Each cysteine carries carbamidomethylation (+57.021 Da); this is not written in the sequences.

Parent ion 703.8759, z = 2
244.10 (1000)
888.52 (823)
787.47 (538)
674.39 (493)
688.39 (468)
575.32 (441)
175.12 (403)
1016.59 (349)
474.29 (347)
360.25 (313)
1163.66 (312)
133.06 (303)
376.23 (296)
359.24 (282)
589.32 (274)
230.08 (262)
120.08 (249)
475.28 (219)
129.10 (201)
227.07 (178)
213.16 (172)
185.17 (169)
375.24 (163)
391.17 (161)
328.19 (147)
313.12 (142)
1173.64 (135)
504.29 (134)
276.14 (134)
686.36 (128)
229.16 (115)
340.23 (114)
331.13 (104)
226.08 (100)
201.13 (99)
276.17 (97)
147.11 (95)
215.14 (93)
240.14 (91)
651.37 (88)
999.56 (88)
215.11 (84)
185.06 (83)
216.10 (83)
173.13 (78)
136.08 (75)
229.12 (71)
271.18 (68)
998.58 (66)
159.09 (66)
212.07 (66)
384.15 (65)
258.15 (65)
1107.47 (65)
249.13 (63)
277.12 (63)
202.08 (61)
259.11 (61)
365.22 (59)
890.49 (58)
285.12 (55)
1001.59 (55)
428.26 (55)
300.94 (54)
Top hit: DQFQTLVAEVTR
Certainty: very strong, 99%
PTMs: none
Molecular formula: C61H99N17O21
Intensity explained: 54%
Backbone bonds with an ion: 9 of 11
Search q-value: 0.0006
Species: Carnobacterium maltaromaticum
Observed mass: 1405.737 Da
Residues whose order the peaks leave open: D1-Q2, V10-T11
Fragment matches: immonium F 120.08, int VT-CO 173.13, y1 175.12, int LV-CO 185.17, int VT 201.13, int LV 213.16, int TL 215.14, a2 216.10, b2-H2O 226.08, b2-NH3 227.07, int EV 229.12, b2 244.10, int QF 276.14, y3 375.24, b3 391.17, y4 504.29, y5 575.32, y6 674.39, y7 787.47, y8 888.52, y9-H2O 998.58, y9-NH3 999.56, y9 1016.59, y10 1163.66

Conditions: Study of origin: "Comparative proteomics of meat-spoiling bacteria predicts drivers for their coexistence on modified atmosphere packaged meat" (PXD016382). Sample conditions: material: bacterial cells; medium: meat simulation medium; time: exponential growth phase. The sample was digested using trypsin. The instrument in this experiment was Q Exactive HF-X; ions were fragmented by HCD.